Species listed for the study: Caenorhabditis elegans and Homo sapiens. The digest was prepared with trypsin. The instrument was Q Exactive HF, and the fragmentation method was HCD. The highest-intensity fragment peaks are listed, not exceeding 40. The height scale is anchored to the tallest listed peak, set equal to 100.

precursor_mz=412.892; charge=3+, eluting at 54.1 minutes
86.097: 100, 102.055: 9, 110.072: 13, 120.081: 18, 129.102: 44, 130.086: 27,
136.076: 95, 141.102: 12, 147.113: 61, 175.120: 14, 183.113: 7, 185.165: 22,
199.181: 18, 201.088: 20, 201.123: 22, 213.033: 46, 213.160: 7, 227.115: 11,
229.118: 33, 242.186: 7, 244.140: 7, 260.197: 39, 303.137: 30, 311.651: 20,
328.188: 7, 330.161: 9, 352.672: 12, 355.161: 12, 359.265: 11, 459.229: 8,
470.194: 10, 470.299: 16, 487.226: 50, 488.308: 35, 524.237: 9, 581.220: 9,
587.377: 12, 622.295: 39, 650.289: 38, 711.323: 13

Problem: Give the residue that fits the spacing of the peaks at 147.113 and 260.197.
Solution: The gap comes to 113.084. The residue that fits is leucine or isoleucine (L/I), residue mass 113.084.

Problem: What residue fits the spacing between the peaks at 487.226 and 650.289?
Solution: The spacing comes out at 163.063. That corresponds to tyrosine (Y), residue mass 163.063.

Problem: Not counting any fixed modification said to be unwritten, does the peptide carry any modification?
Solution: No reportable modification.

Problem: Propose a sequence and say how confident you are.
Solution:
#1 SRENYVEVLK, probability 0.99

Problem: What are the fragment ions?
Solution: y1 (147.11); y2 (260.20); y3 (359.27); y4 (488.31); y5 (587.38); b2 (244.14); b4 (487.23); b5 (650.29); y1-H2O (129.10); y1-NH3 (130.09); y2-H2O (242.19); y4-H2O (470.30); b2-NH3 (227.12); a4 (459.23); a5 (622.30); internal-VL-CO (185.17); internal-VE-CO (201.12); internal-VL (213.16); internal-VE (229.12); internal-VEV (328.19); immonium L/I (86.10); immonium E (102.06); immonium Y (136.08)

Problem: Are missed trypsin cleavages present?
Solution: 1 altogether: after R2.

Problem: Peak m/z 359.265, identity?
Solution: Peak m/z 359.265 -> y3: the last 3 residues (VLK), charge 1+.